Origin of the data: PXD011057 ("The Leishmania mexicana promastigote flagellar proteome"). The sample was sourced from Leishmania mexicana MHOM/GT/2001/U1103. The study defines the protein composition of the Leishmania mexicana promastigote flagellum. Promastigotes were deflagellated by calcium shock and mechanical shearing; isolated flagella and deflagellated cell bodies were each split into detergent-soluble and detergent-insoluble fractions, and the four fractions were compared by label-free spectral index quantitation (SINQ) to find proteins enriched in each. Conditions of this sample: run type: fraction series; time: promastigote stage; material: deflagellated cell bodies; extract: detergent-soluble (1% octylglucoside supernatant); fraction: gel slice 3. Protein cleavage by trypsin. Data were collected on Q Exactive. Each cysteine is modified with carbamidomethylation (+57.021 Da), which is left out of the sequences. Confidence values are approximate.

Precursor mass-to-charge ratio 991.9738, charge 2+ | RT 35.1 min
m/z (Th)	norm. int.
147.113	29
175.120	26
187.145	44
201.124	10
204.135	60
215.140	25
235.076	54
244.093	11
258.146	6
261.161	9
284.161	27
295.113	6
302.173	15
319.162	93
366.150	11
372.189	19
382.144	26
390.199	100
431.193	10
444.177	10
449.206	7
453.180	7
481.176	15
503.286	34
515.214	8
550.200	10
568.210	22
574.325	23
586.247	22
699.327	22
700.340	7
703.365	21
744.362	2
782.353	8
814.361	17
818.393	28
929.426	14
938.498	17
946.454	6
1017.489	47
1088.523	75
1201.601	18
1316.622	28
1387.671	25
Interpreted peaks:
y1	147.113
y2	204.135
y3	319.162
y4	390.199
y5	503.286
y6	574.325
y7	703.365
y8	818.393
y9	946.454
y10	1017.489
y11	1088.523
y12	1201.601
y13	1316.622
y14	1387.671
b2	215.140
b3	302.173
b4	449.206
b7	782.353
y4-18	372.189
y9-17	929.426
b3-18	284.161
b4-18	431.193
a2	187.145
internal LS	201.124
internal SM(+15.99)	235.076
internal QD	244.093
internal M(+15.99)F	295.113
internal M(+15.99)FA	366.150
internal SM(+15.99)F	382.144
internal AQDE	444.177
internal SM(+15.99)FA	453.180
internal M(+15.99)FAD	481.176
Top candidate: TLSM(+15.99)FADIAAQDEAIAN(+0.98)GK
ID confidence: 99%
Calculated monoisotopic mass: 1981.9303 Da; Bond coverage: 17 of 18; From protein: Endoplasmin homolog (LMXM_08_29_0760, E9AM02); Residues: 425-443; Organism: Leishmania mexicana; Precursor neutral mass: 1981.933 Da; Stretches of unproven order: T1-L2